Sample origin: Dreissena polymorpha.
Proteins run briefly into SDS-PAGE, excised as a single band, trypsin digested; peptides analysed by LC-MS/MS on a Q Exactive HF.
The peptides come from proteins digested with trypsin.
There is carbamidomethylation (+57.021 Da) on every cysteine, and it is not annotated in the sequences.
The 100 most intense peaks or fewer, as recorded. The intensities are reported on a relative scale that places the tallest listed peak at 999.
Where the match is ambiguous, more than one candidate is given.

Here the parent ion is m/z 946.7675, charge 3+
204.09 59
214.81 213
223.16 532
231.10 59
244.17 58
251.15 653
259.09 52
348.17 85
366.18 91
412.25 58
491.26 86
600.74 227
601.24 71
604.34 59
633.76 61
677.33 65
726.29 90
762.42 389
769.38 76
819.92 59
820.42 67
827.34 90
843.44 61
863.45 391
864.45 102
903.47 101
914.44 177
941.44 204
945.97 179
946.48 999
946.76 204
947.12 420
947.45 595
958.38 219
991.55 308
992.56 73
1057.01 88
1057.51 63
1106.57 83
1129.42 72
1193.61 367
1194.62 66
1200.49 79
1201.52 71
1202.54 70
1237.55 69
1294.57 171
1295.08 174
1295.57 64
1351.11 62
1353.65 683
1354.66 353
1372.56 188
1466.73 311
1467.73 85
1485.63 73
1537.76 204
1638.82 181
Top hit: HLDACETMGNATAICSDKTGTLTTNR 0.99
Modified residues: only the fixed ones
Molecular formula: C112H188N36O44S3
Precursor error: +2.3 ppm
Matched intensity: 67%
Bond coverage: 19 of 25
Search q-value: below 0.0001
Protein: Cation-transporting P-type ATPase N-terminal domain-containing protein (DPMN_121501, A0A9D4JTL6)
Position in protein: 605-630
Organism: Dreissena polymorpha
Precursor neutral mass: 2837.281 Da
Order not shown by the fragments: C5-E6, G9-N10, G20-T21, T23-R26
Labelled peaks:
ion	m/z
a(2)	223.16
internal-ET	231.10
b(2)	251.15
b(3)-H2O	348.17
b(3)	366.18
y(4)	491.26
b(11)++	600.74
b(11)++ isotope	601.24
y(5)	604.34
y(12)++	677.33
b(6)	726.29
y(7)	762.42
y(14)++	769.38
y(15)++	819.92
y(15)++ isotope	820.42
b(7)	827.34
y(8)	863.45
y(8) isotope	864.45
p+++	946.76
b(8)	958.38
y(9)	991.55
y(9) isotope	992.56
y(20)++	1057.01
y(20)++ isotope	1057.51
y(10)	1106.57
b(10)	1129.42
y(11)	1193.61
y(11) isotope	1194.62
b(11)	1200.49
y(22)++	1201.52
y(24)++	1294.57
y(25)++	1351.11
y(12)	1353.65
y(12) isotope	1354.66
b(13)	1372.56
y(13)	1466.73
y(13) isotope	1467.73
b(14)	1485.63
y(14)	1537.76
y(15)	1638.82